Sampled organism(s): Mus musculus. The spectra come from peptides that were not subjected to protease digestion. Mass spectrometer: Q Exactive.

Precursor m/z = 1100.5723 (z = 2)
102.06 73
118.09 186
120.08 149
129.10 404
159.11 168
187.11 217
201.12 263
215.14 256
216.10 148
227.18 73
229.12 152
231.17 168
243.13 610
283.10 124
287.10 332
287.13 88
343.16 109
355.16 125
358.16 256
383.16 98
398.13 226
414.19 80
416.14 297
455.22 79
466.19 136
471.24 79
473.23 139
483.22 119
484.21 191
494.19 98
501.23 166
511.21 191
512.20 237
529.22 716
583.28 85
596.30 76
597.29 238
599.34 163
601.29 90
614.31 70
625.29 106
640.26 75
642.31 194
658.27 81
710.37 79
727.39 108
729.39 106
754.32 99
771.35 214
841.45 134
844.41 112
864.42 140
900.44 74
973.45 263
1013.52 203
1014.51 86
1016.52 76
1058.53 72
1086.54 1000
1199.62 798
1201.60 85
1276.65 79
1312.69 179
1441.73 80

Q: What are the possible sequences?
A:
- SVSQAQKDELILEGNDIELV | 0.99

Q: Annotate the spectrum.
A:
| m/z | ion |
|---|---|
| 1086.54 | b10 |
| 1199.62 | b11 |
| 287.10 | int GND |
| 416.14 | int EGND |
| 973.45 | b9 |
| 358.16 | int DEL |
| 187.11 | b2 |
| 118.09 | y1 |
| 1312.69 | b12 |
| 231.17 | y2 |
| 159.11 | a2 |
| 501.23 | int QKDE |
| 864.42 | b16++ |
| 473.23 | b5 |
| 844.41 | b8 |
| 343.16 | int NDI |
| 729.39 | b7 |
| 601.29 | b6 |
| 287.13 | int SQA |
| 583.28 | b6-H2O |
| 1441.73 | b13 |
| 455.22 | b5-H2O |
| 471.24 | int DELI |
| 102.06 | Imm-E |